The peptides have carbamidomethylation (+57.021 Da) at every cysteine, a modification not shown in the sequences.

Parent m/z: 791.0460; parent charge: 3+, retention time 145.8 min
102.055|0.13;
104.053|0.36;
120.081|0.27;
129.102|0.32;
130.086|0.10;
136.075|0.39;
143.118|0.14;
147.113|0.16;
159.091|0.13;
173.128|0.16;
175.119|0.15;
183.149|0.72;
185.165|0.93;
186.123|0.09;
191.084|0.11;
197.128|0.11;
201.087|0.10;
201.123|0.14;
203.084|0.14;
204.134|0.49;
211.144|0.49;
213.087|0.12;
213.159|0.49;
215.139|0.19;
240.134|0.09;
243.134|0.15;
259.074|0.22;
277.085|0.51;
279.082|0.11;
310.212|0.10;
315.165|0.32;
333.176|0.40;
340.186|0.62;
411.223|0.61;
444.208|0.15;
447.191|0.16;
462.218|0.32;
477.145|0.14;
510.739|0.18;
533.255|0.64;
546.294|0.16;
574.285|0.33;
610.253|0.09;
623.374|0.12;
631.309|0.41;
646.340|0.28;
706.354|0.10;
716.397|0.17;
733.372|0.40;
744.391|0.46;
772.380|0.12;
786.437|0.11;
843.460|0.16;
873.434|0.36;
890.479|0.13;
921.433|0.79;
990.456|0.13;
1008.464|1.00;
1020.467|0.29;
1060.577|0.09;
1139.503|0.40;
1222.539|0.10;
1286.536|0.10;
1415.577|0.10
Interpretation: VLPIEAYGIEM(+15.99)MSMGSLAEEGK
How sure: 0.95
Lower-ranked matches: none found
Calculated mass: 2370.1157 Da | Precursor mass error: +0.2 ppm | Intensity explained: 80% | Backbone bonds with an ion: 17 of 21
Ions assigned: 102.055: imm. E, 104.053: imm. M, 129.102: y1-H2O, 130.086: y1-NH3, 136.075: imm. Y, 147.113: y1, 173.128: int(SL-CO), 183.149: int(LP-CO), 185.165: a2, 186.123: y2-H2O, 201.087: int(EA), 201.123: int(SL), 204.134: y2, 211.144: int(LP), 213.159: b2, 215.139: int(IE-CO), 243.134: int(IE), 259.074: int(EM(+15.99)-H2O), 277.085: int(EM(+15.99)), 279.082: int(M(+15.99)M), 310.212: b3, 315.165: y3-H2O, 333.176: y3, 340.186: int(PIE), 411.223: int(PIEA), 444.208: y4-H2O, 447.191: int(GIEM(+15.99)), 462.218: y4, 533.255: y5, 574.285: int(PIEAY), 623.374: b6, 631.309: int(PIEAYG), 646.340: y6, 733.372: y7, 772.380: y8-H2O, 786.437: b7, 843.460: b8, 921.433: y9, 990.456: y10-H2O, 1008.464: y10, 1139.503: y11, 1222.539: y12-CH4SO, 1286.536: y12, 1415.577: y13

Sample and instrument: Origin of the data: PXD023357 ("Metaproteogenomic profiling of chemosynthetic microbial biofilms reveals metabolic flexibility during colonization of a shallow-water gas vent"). Sample conditions: organism: microbial mat metagenome (Epsilon- and Gammaproteobacteria); material: filamentous microbial biofilm; setting: shallow-water marine gas vent, about 3 m depth; extract: total protein, Laemmli buffer and urea, in-gel trypsin digest; method: label-free nanoLC-MS/MS, C18, Q Exactive HF, data-dependent acquisition. Protease for the digest: trypsin.